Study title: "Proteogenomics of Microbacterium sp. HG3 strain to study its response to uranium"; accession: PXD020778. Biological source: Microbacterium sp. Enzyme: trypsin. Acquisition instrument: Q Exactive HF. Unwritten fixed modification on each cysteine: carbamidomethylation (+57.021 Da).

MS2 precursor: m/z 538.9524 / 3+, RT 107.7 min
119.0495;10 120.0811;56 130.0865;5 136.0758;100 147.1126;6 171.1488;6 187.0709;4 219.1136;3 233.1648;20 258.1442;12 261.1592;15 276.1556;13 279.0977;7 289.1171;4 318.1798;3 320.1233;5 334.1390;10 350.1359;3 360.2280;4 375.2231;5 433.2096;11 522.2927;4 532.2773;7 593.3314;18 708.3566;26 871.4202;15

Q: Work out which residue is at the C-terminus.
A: The residue is lysine (K).

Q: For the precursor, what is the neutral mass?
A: 1613.835 Da, which is the difference m/z − 1.00728 multiplied by 3.

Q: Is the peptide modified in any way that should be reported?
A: No modification to report.

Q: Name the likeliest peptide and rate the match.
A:
1. FIVVDGLYDAFVEK (99%)

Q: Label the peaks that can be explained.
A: 120.0811 immonium F | 130.0865 y1-NH3 | 136.0758 immonium Y | 147.1126 y1 | 187.0709 internal-DA | 219.1136 internal-AF | 233.1648 a2 | 258.1442 y2-H2O | 261.1592 b2 | 276.1556 y2 | 279.0977 internal-YD | 318.1798 internal-AFV | 334.1390 internal-DAF | 350.1359 internal-YDA | 360.2280 b3 | 375.2231 y3 | 433.2096 internal-DAFV | 522.2927 y4 | 593.3314 y5 | 708.3566 y6 | 871.4202 y7

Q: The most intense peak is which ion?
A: The m/z 136.0758 peak is immonium Y, meaning the immonium ion of tyrosine.

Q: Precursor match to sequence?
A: The calculated m/z equals 538.9520; accordingly, the error equals +0.8 ppm.

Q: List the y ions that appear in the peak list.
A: y1, y2, y3, y4, y5, y6 and y7.

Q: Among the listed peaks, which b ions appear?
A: b2 and b3.